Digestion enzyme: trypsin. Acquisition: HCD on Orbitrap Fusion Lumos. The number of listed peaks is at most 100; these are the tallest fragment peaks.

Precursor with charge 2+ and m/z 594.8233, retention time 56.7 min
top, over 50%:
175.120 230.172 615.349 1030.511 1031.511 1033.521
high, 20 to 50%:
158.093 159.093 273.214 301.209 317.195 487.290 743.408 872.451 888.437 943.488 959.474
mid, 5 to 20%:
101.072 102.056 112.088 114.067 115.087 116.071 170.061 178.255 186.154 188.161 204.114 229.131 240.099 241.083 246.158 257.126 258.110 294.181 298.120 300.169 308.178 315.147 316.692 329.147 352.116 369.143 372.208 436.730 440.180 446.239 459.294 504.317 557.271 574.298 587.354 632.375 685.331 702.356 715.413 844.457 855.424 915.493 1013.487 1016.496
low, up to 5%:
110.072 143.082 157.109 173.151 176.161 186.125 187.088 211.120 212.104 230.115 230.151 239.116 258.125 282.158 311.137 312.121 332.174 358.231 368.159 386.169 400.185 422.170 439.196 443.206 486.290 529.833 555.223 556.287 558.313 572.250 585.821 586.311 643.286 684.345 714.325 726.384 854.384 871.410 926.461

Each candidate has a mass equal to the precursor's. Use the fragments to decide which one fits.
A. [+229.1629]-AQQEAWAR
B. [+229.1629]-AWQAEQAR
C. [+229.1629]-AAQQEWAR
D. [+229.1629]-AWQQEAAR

D: [+229.1629]-AWQQEAAR. Number of matched b and y ions: 5 for A, 9 for B, 5 for C and 13 for D.

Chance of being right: 0.99
Identified fragments:
y1+ +R: 175.120
y2+ +A: 246.158
y3+ +A: 317.195
y4+ +E: 446.239
y5+ +Q: 574.298
y6+ +Q: 702.356
y7+ +W: 888.437
b1+ +[+229.1629]-A: 301.209
b2+ +W: 487.290
b3+ +Q: 615.349
b4+ +Q: 743.408
b5+ +E: 872.451
b6+ +A: 943.488
y1-H2O+: 157.109
y1-NH3+: 158.093
y2-NH3+: 229.131
y3-NH3+: 300.169
y5-H2O+: 556.287
y5-NH3+: 557.271
y6-H2O+: 684.345
y6-NH3+: 685.331
y7-NH3+: 871.410
b4-NH3+: 726.384
b5-NH3+: 855.424
b6-NH3+: 926.461
a1+: 273.214
a2+: 459.294
a3+: 587.354
a4+: 715.413
a5+: 844.457
a6+: 915.493
parent-H2O++: 585.821
parent-NH3++: 586.311
int AA-CO: 115.087
int AA: 143.082
int QE-CO: 230.115
int QE-H2O: 240.099
int QQ: 257.126
int QE: 258.110
int QEA-H2O: 311.137
int WQ: 315.147
int QEA: 329.147
int QQE-H2O: 368.159
int QQE: 386.169
int QEAA: 400.185
int WQQ: 443.206
int WQQE: 572.250
Imm-Q: 101.072
Imm-E: 102.056
Imm-R-NH3: 112.088
Imm-W: 159.093
tag ion: 230.172